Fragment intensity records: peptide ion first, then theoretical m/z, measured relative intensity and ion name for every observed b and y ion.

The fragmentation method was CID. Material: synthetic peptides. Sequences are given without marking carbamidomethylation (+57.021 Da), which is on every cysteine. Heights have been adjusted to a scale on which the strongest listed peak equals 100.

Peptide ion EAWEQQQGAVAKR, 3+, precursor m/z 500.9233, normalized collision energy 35
152.11 1 y2^2
175.12 3 y1
201.09 2 b2
237.16 8 y4^2
272.68 1 y5^2
301.19 10 y6^2
303.21 4 y2
365.22 14 y7^2
374.25 2 y3
387.17 1 b3
429.25 59 y8^2
473.32 5 y4
493.28 100 y9^2
516.21 2 b4
544.36 1 y5
557.80 96 y10^2
601.38 1 y6
644.27 1 b5
650.84 40 y11^2
663.83 7 b12^2
686.36 3 y12^2
729.44 1 y7
772.33 1 b6
900.38 1 b7
1127.51 1 b10

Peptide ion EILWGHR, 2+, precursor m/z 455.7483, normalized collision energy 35
175.12 20 y1
243.13 37 b2
278.14 5 y4^2
312.18 13 y2
334.68 53 y5^2
356.22 18 b3
369.20 85 y3
391.23 17 y6^2
542.30 12 b4
555.28 89 y4
599.32 3 b5
668.36 100 y5
736.38 12 b6
781.45 1 y6

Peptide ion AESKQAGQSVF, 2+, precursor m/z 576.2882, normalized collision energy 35
166.09 3 y1
201.09 6 b2
265.15 5 y2
288.12 2 b3
308.16 1 b6^2
336.67 1 b7^2
352.19 12 y3
400.70 6 b8^2
416.21 6 b4
432.73 1 y8^2
444.21 21 b9^2
476.25 47 y9^2
480.25 57 y4
493.75 100 b10^2
537.27 16 y5
540.77 3 y10^2
544.27 14 b5
608.30 5 y6
615.31 22 b6
672.33 5 b7
736.36 4 y7
800.39 39 b8
864.46 5 y8
887.42 12 b9
951.49 19 y9
986.49 13 b10

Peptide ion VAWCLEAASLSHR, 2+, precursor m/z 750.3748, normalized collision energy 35
312.18 7 y2
357.19 3 b3
371.20 1 y7^2
399.21 15 y3
492.27 1 y9^2
512.29 11 y4
517.22 5 b4
572.28 11 y10^2
599.33 35 y5
630.31 6 b5
665.32 68 y11^2
670.36 30 y6
700.84 18 y12^2
741.40 100 y7
759.35 4 b6
830.39 9 b7
870.44 37 y8
901.42 12 b8
983.53 26 y9
988.46 3 b9
1101.54 2 b10
1143.56 17 y10
1188.57 1 b11
1325.63 6 b12
1329.64 2 y11
1400.67 1 y12

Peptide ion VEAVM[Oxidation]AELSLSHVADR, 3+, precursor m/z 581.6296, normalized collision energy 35
175.12 1 y1
181.10 1 y3^2
229.12 8 b2
230.63 1 y4^2
290.15 1 y2
299.16 1 y5^2
300.16 4 b3
342.67 1 y6^2
361.18 1 y3
399.22 4 y7^2
399.22 4 b4
442.73 2 y8^2
460.25 1 y4
499.27 4 y9^2
546.26 4 b5
597.31 1 y5
599.31 7 y11^2
617.30 2 b6
642.32 1 b12^2
672.83 24 y12^2
684.34 2 y6
691.85 1 b13^2
722.37 17 y13^2
727.37 1 b14^2
746.34 1 b7
757.89 100 y14^2
784.88 1 b15^2
797.43 1 y7
822.41 15 y15^2
859.42 1 b8
884.46 1 y8
946.46 1 b9
997.54 1 y9
1059.54 1 b10
1126.59 1 y10
1146.57 1 b11
1197.62 1 y11
1283.63 1 b12

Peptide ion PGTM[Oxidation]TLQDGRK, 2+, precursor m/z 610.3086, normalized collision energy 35
256.13 6 b3
302.16 1 y5^2
303.21 3 y2
360.24 89 y3
403.16 10 b4
409.23 1 y7^2
475.26 33 y4
482.75 7 y8^2
504.21 4 b5
533.27 35 y9^2
537.26 100 b10^2
561.78 42 y10^2
603.32 27 y5
617.30 3 b6
716.40 23 y6
745.35 11 b7
817.45 34 y7
860.38 97 b8
917.40 1 b9
964.49 7 y8
1065.54 2 y9
1073.50 11 b10
1122.56 4 y10

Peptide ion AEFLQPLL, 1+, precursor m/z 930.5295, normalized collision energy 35
342.24 14 y3
348.16 30 b3
461.24 36 b4
470.30 14 y4
583.38 4 y5
589.30 100 b5
686.35 7 b6
730.45 9 y6
799.43 47 b7
859.49 1 y7

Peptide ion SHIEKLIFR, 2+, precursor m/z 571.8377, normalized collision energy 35
175.12 5 y1
225.10 57 b2
234.12 1 b4^2
298.16 1 b5^2
322.19 9 y2
338.18 38 b3
403.25 2 y6^2
411.25 1 b7^2
435.27 17 y3
459.79 5 y7^2
467.22 20 b4
484.78 1 b8^2
528.32 18 y8^2
548.36 33 y4
595.32 6 b5
676.45 36 y5
708.40 8 b6
805.49 84 y6
821.49 8 b7
918.58 100 y7
968.56 10 b8
1055.64 1 y8

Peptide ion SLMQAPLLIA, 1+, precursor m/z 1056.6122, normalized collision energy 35
316.22 1 y3
429.31 1 y4
526.36 9 y5
531.26 6 b5
597.40 6 y6
725.46 1 y7
741.40 5 b7
854.48 41 b8
856.50 1 y8
967.56 100 b9
969.58 1 y9